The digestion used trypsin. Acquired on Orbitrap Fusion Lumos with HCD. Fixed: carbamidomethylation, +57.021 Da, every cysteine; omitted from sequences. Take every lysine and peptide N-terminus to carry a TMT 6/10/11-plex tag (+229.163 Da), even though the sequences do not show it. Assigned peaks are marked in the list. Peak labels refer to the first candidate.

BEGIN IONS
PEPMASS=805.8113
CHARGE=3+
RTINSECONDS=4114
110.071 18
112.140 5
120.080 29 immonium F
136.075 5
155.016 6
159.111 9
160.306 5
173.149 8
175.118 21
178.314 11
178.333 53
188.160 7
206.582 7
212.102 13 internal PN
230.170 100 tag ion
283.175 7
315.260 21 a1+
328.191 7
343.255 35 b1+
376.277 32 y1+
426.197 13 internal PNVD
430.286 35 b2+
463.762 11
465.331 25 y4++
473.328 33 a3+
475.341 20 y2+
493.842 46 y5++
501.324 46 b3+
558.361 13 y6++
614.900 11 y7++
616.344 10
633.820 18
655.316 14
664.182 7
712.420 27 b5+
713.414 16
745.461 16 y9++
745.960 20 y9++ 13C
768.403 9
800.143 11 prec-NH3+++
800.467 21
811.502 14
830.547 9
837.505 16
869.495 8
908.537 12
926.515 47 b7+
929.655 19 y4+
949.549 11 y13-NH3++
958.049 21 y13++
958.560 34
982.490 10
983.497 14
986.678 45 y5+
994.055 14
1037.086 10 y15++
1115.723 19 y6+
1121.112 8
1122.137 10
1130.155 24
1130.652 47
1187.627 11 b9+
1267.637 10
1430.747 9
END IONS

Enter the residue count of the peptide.
Residues: 16.

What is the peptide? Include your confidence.
ISAPNVDFNLEGPKVK
Confidence in the match: confident, 99%

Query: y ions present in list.
y1, y2, y4, y5, y6, y7, y9, y13 and y15.

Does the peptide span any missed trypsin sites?
The missed-cleavage count is 1, with no cut after K14.